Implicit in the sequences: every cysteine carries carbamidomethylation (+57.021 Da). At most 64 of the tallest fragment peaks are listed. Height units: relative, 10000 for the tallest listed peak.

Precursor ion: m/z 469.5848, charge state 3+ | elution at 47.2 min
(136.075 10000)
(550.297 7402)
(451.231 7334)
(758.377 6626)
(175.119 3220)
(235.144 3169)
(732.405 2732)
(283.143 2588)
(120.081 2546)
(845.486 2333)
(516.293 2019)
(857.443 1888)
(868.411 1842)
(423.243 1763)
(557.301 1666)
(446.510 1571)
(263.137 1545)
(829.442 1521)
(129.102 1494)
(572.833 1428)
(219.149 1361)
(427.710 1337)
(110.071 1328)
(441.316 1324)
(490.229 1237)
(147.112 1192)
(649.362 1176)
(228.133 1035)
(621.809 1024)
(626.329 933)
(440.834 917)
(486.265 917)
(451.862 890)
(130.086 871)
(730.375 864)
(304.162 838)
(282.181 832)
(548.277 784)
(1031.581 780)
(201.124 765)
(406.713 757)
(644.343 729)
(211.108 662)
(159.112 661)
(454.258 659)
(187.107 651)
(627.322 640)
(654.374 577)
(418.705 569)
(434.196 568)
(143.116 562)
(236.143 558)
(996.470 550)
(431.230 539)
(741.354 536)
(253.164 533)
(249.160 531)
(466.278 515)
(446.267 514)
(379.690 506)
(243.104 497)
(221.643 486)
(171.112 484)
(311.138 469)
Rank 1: LRSEASNVVFER
Probability correct: 99%
Modified residues: none
Calculated mass: 1405.7314 Da
Precursor error: +0.8 ppm
Share of listed intensity explained: 38%
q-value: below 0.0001
Taxon: Bacillus atrophaeus
Measured neutral mass: 1405.733 Da
Stretches of unproven order: L1-E4
Marked peaks:
| m/z | ion |
|---|---|
| 120.081 | immonium F |
| 175.119 | y1 |
| 253.164 | b2-NH3 |
| 304.162 | y2 |
| 379.690 | b7²⁺ |
| 434.196 | y3-NH3 |
| 451.231 | y3 |
| 486.265 | b4 |
| 550.297 | y4 |
| 557.301 | b5 |
| 626.329 | b6-H2O |
| 644.343 | b6 |
| 649.362 | y5 |
| 741.354 | b7-NH3 |
| 758.377 | b7 |
| 857.443 | b8 |

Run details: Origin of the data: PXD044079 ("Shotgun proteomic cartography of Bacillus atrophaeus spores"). Sample from Bacillus atrophaeus ATCC 9372. Proteins were proteolysed with trypsin. Data acquired on Q Exactive HF.